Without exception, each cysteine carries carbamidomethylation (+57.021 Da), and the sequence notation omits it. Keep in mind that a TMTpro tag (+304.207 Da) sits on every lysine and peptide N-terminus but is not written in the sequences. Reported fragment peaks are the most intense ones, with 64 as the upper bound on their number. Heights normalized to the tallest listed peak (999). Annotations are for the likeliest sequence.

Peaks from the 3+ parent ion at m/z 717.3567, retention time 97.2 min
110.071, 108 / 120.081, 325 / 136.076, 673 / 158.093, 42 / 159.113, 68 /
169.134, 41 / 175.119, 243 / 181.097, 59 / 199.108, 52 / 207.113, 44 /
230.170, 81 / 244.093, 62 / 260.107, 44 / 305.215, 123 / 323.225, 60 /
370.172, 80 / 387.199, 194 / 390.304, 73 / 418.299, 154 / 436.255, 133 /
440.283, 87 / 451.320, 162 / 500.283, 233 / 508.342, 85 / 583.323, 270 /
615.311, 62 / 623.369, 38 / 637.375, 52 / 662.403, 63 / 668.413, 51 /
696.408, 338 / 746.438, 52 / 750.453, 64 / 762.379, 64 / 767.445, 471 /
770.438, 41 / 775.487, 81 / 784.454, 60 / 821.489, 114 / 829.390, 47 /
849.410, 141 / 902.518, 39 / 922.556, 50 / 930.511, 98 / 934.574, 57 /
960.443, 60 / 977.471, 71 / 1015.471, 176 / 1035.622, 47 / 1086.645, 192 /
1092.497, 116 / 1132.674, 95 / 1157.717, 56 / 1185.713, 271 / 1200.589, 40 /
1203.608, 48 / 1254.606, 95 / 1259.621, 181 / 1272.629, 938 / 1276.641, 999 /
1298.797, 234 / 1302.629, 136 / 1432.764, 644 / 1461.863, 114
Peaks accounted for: 120.081 -> imm F, 136.076 -> imm Y, 158.093 -> y1-NH3, 175.119 -> y1, 305.215 -> tag ion, 370.172 -> y3-NH3, 387.199 -> y3, 436.255 -> b1, 500.283 -> y4, 583.323 -> b2, 615.311 -> y5, 668.413 -> a3, 696.408 -> b3, 762.379 -> y6, 767.445 -> b4, 849.410 -> y7, 902.518 -> a5, 930.511 -> b5, 960.443 -> y8-NH3, 977.471 -> y8, 1092.497 -> y9
Suggested sequence: MFLAYQDQSFDIPDR
Reliability: almost certain
Modified residues: only the fixed ones; Precursor error: +0.4 ppm; Bond coverage: 13 of 14; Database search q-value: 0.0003; Precursor neutral mass: 2149.048 Da; Residues the ladder does not order: P13-D14

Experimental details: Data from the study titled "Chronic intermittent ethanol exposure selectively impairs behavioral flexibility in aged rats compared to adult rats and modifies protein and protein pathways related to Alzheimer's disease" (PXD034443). Source species: Rattus norvegicus. The proteins underwent trypsin digestion. The peptides were measured on Q Exactive HF.